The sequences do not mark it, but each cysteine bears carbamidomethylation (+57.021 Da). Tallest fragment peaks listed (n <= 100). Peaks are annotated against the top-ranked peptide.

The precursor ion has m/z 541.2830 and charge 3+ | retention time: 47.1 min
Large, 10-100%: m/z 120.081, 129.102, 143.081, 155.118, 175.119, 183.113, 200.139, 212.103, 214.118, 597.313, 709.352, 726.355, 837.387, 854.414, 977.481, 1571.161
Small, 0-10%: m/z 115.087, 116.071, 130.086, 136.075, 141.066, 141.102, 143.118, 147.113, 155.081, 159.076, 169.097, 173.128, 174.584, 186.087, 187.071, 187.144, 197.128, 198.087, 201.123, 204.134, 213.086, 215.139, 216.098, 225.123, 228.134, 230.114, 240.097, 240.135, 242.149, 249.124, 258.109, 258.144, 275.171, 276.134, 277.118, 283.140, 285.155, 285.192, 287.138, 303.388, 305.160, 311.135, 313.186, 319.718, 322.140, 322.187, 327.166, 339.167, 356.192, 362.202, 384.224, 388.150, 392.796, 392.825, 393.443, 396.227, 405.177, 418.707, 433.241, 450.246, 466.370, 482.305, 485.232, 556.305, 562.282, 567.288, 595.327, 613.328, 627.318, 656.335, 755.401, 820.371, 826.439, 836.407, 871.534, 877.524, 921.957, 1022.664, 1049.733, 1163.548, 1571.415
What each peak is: a2 (115.09) | y1 (116.07) | b2 (143.08) | y2-H2O (212.10) | y2-NH3 (213.09) | b3 (214.12) | y2 (230.11) | a4 (285.19) | b4 (313.19) | y3 (327.17) | b5 (384.22) | b7 (556.31) | b9 (755.40) | b10 (826.44)
Best hit: AAAVAATQAAAAAAANPNP
Assignment confidence: 90%
Calculated mass: 1620.8220 Da | Backbone bonds with an ion: 10 of 18 | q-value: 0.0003 | Source protein: Tubulin gamma chain (A0A3Q0KEB3) | Protein positions: 435-453 | Neutral mass: 1620.827 Da | Residues whose order the peaks leave open: A6-T7, Q8-A9, A11-N16
Apparently also in the isolation window: ADALQAGASQFEASAGK (3+), giving y1 (147.11) | b2 (187.07) | y2 (204.13) | b3 (258.11) | y3 (275.17) | y4 (362.20) | y5 (433.24) | y6 (562.28) | y7 (709.35)

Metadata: The sample analysed here came from Schistosoma mansoni. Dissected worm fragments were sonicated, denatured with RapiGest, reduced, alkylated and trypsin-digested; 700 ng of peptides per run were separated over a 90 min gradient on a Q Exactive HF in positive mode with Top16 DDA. Experimental condition: material: esophageal fragment of adult worm; time: adult, 45 days after mouse infection. The proteins had been digested by trypsin. Tandem mass spectra were obtained on Q Exactive HF.